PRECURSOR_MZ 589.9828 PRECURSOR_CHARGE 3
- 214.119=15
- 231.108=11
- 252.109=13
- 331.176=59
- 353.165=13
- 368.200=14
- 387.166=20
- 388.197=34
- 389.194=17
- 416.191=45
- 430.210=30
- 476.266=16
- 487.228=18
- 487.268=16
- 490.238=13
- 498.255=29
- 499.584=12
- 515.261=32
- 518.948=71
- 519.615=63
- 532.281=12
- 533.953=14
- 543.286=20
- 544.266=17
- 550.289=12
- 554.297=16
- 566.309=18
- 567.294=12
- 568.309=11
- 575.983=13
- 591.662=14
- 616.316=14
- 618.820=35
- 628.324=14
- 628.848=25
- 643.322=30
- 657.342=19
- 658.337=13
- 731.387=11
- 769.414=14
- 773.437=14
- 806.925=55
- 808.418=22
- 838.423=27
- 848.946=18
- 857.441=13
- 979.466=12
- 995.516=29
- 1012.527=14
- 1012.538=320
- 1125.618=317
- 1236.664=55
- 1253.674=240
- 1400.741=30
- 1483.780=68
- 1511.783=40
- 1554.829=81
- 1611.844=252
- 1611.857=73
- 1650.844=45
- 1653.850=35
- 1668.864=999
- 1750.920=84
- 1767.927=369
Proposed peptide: VGGAT(-h2o)FQIPMQIRPDR
Assignment confidence: 90%
Elemental formula: C78H126N24O21S
Calculated monoisotopic mass: 1766.9250 Da
Mass error: +0.9 ppm
Bond coverage: 8 of 15
Precursor neutral mass: 1766.927 Da
Stretches of unproven order: P9-R16
Identified fragments:
- 214.119=15 "b3"
- 231.108=11 "?"
- 252.109=13 "?"
- 331.176=59 "?"
- 353.165=13 "?"
- 368.200=14 "b5"
- 387.166=20 "?"
- 388.197=34 "?"
- 389.194=17 "?"
- 416.191=45 "?"
- 430.210=30 "int AT(-h2o)FQ"
- 476.266=16 "?"
- 487.228=18 "?"
- 487.268=16 "a6"
- 490.238=13 "?"
- 498.255=29 "y8-NH3++"
- 499.584=12 "?"
- 515.261=32 "b6"
- 518.948=71 "y13+++"
- 519.615=63 "?"
- 532.281=12 "?"
- 533.953=14 "?"
- 543.286=20 "?"
- 544.266=17 "?"
- 550.289=12 "?"
- 554.297=16 "?"
- 566.309=18 "?"
- 567.294=12 "?"
- 568.309=11 "?"
- 575.983=13 "?"
- 591.662=14 "?"
- 616.316=14 "?"
- 618.820=35 "y10-NH3++"
- 628.324=14 "?"
- 628.848=25 "?"
- 643.322=30 "b7"
- 657.342=19 "?"
- 658.337=13 "?"
- 731.387=11 "b14-NH3++"
- 769.414=14 "y13-NH3++"
- 773.437=14 "?"
- 806.925=55 "?"
- 808.418=22 "?"
- 838.423=27 "?"
- 848.946=18 "?"
- 857.441=13 "?"
- 979.466=12 "?"
- 995.516=29 "y8-NH3"
- 1012.527=14 "?"
- 1012.538=320 "y8"
- 1125.618=317 "y9"
- 1236.664=55 "y10-NH3"
- 1253.674=240 "y10"
- 1400.741=30 "y11"
- 1483.780=68 "y12"
- 1511.783=40 "?"
- 1554.829=81 "y13"
- 1611.844=252 "y14"
- 1611.857=73 "?"
- 1650.844=45 "y15-H2O"
- 1653.850=35 "?"
- 1668.864=999 "y15"
- 1750.920=84 "?"
- 1767.927=369 "prec"

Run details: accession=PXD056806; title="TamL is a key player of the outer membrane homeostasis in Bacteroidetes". Organism: Flavobacterium johnsoniae. The sample: medium: CYE medium. Cleavage enzyme: trypsin. The spectra were recorded on timsTOF Pro.